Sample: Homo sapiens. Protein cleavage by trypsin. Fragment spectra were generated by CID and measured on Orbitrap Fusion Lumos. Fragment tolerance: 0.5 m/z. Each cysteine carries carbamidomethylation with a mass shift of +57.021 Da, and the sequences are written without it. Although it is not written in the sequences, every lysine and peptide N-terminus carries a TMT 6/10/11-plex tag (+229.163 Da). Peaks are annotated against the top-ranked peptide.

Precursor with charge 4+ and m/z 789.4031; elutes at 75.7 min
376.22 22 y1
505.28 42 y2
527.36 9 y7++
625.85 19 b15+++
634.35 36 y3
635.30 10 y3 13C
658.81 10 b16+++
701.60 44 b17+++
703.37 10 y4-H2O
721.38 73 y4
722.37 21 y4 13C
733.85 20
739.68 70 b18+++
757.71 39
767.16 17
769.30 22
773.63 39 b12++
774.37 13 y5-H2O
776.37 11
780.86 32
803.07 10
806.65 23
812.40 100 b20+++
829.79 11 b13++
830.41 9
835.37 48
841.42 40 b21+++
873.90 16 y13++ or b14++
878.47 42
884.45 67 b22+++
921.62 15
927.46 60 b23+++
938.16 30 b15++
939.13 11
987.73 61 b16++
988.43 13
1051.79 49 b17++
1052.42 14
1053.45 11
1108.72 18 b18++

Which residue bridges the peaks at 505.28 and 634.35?
The distance between the peaks is 129.07, which fits the residue mass of glutamate (E), 129.04.

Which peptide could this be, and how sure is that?
AAAVPVEFQEHHLSEVQNM[Oxidation]ASEEK
ID confidence: very high, 99%

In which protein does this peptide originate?
Isocitrate dehydrogenase [NAD] subunit beta, mitochondrial (IDH3B, O43837), residues 73 to 96.

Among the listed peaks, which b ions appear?
b12, b13, b15, b16, b17, b18, b20, b21, b22 and b23.

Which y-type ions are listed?
y1, y2, y3, y4 and y7.

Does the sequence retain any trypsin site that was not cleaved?
None were missed.